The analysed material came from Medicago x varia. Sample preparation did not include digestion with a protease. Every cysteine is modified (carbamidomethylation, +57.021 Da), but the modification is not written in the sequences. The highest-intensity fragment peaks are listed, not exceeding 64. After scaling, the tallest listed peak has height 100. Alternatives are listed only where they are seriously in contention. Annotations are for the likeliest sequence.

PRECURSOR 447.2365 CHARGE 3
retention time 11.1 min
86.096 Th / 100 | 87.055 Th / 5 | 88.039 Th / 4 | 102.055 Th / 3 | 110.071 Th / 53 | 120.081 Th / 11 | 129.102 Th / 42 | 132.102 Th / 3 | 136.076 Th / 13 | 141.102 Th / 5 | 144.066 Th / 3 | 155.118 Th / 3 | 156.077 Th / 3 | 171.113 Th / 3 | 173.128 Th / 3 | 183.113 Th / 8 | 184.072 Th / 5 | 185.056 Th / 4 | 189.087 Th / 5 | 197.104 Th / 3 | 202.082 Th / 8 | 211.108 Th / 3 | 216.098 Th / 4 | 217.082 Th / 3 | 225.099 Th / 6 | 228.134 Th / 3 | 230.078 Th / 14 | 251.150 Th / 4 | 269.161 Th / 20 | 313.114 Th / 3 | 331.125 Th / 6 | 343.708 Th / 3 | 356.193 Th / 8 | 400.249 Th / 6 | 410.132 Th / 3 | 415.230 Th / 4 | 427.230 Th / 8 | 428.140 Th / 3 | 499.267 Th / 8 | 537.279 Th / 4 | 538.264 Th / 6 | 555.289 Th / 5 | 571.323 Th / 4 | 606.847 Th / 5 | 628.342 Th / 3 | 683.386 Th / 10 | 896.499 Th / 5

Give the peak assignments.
{"132.10": "y1+", "269.16": "y2+", "356.19": "y3+", "427.23": "y4+", "555.29": "y5+", "683.39": "y6+", "896.50": "y9+", "228.13": "b2+", "251.15": "y2-H2O+", "537.28": "y5-H2O+", "538.26": "y5-NH3+", "211.11": "b2-NH3+", "189.09": "int DT-CO", "197.10": "int SH-CO", "202.08": "int ND-CO", "216.10": "int TGG", "217.08": "int DT", "225.10": "int SH", "230.08": "int ND", "313.11": "int NDT-H2O", "331.13": "int NDT", "415.23": "int KQAS", "86.10": "immonium L/I", "87.06": "immonium N", "88.04": "immonium D", "110.07": "immonium H"}

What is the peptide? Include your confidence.
INDTGGVKQASHL (prob. 99%)